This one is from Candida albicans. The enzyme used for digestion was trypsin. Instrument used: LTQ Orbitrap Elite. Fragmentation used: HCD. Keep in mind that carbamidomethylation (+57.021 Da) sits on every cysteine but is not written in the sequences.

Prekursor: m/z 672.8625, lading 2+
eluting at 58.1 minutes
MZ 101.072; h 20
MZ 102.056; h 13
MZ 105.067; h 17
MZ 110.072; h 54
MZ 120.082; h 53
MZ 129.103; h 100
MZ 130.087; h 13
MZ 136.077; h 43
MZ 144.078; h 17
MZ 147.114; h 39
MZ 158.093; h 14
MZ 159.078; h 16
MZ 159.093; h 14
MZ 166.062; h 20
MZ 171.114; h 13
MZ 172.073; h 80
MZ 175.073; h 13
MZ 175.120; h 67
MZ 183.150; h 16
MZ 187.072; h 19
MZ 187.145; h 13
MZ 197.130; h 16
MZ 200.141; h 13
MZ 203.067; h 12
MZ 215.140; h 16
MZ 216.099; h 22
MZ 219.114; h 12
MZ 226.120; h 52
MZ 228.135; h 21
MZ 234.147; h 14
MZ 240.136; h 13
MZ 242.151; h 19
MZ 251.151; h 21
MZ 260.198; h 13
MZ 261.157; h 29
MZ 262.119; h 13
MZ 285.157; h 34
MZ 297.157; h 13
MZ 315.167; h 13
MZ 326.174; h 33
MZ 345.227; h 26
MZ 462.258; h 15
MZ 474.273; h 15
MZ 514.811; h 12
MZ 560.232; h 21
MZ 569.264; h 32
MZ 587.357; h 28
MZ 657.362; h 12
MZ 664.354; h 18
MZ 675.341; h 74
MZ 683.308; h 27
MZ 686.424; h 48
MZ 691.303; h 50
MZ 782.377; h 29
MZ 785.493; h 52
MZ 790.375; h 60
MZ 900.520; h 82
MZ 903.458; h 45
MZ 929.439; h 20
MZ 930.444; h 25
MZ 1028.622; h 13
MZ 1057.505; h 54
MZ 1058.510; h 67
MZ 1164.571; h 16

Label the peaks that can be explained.
175.120	y1
345.227	y3
474.273	y4
587.357	y5
686.424	y6
785.493	y7
900.520	y8
1028.622	y9
514.811	y9^2
203.067	b2
560.232	b5
158.093	y1-NH3
175.073	a2
664.354	precursor-NH3^2
102.056	immonium E

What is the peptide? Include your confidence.
DSNKDVVIEGLR, 99%

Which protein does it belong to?
Large ribosomal subunit protein uL16 (RPL10, Q5AIB8), residues 142 to 153.